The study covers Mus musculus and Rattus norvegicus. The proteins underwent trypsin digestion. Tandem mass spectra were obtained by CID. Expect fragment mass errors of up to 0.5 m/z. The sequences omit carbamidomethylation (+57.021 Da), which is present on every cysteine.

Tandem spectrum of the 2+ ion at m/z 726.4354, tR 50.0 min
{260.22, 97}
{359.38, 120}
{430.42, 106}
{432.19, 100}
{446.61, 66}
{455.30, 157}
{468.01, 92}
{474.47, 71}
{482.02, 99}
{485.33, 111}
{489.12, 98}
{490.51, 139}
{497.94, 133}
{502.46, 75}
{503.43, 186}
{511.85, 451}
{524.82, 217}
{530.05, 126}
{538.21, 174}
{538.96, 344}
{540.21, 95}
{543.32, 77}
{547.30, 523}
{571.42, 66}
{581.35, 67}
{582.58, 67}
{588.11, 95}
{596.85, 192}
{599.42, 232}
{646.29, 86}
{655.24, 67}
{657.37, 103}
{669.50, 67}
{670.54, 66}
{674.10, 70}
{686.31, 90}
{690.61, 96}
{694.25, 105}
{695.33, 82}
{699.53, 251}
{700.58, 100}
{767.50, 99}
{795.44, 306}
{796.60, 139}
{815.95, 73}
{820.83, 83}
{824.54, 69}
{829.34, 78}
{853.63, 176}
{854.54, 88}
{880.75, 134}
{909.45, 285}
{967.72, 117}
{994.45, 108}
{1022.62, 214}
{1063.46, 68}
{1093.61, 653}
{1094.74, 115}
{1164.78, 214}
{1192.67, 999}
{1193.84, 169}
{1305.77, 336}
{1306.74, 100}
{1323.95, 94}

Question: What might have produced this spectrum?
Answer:
1) GSALRNPVNLAVLK 0.99

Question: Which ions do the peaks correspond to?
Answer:
y2: 260.22
y3: 359.38
y4: 430.42
y5: 543.32
y6: 657.37
y8: 853.63
y9: 967.72
b5: 485.33
b6: 599.42
b8: 795.44
b9: 909.45
b9++: 455.30
b10: 1022.62
b10++: 511.85
b11: 1093.61
b11++: 547.30
b12: 1192.67
b12++: 596.85
b13: 1305.77
b6-H2O: 581.35
a6: 571.42
a8: 767.50
b8 iso1: 796.60
y8 iso1: 854.54
b11 iso1: 1094.74
b12 iso1: 1193.84
b13 iso1: 1306.74

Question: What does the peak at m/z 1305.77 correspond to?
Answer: The ion at m/z 1305.77 is b13, corresponding to the first 13 residues (GSALRNPVNLAVL), charge 1+.

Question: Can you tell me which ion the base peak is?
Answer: It is b12 at m/z 1192.67: the first 12 residues (GSALRNPVNLAV), charge 1+.

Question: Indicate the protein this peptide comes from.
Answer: Glutamate receptor 1 (Gria1, P19490, Rattus norvegicus), residues 753 to 766 (other genes whose proteins hold it: 1).

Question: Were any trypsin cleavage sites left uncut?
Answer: The missed-cleavage count is 1, with no cut after R5.